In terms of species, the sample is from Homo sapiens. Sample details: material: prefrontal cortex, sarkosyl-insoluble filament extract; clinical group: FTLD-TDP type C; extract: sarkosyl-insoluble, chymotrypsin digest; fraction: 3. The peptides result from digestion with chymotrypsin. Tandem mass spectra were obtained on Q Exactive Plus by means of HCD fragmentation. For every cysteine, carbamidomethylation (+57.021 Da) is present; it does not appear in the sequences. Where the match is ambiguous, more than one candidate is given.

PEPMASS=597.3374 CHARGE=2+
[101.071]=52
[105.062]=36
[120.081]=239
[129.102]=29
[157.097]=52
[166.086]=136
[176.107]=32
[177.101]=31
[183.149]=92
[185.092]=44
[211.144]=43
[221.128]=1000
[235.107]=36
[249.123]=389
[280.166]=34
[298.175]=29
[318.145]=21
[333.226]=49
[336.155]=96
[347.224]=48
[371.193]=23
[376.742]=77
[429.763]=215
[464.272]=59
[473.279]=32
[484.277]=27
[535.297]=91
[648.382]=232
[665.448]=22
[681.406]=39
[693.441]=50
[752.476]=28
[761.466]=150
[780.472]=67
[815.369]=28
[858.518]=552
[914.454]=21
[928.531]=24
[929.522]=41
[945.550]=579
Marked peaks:
166.086	y1
535.297	y4
648.382	y5
761.466	y6
858.518	y7
429.763	y7(2+)
945.550	y8
473.279	y8(2+)
249.123	b2
336.155	b3
929.522	b8
928.531	y8-NH3
464.272	y8-H2O(2+)
318.145	b3-H2O
221.128	a2
157.097	internal SP-CO
183.149	internal PI-CO
185.092	internal SP
211.144	internal PI
235.107	internal FS
280.166	internal SPI-H2O
298.175	internal SPI
693.441	internal PILRNV
120.081	imm. F
ID: TFSPILRNVF [firm]
Modified residues: none; Molecular formula: C57H88N14O14; Monoisotopic mass: 1192.6604 Da; Matched intensity: 87%; Bond coverage: 7 of 9; Order taken from the database: T1-F2, R7-N8